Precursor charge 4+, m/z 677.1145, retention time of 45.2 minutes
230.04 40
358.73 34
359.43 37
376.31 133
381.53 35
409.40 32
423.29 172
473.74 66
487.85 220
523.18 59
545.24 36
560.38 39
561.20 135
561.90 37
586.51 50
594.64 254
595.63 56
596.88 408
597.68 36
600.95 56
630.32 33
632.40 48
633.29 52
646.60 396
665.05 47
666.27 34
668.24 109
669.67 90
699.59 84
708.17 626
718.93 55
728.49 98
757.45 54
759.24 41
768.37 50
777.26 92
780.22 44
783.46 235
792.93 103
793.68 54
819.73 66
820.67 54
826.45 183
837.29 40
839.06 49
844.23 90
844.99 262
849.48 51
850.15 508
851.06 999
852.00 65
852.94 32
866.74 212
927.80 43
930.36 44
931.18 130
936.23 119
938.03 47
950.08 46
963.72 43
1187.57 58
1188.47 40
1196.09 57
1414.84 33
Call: no peptide assigned
Precursor neutral mass: 2704.429 Da

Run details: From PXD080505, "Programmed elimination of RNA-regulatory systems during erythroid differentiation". The study's record names Homo sapiens and Mus musculus. Experimental condition: material: sorted blood reticulocytes; method: TMT multiplexed, SPS-MS3 with FAIMS; fraction: BPRP fraction 02. The digestion used trypsin. Note that fragmentation was by CID. Low-resolution MS/MS; allow 0.5 m/z on fragment masses.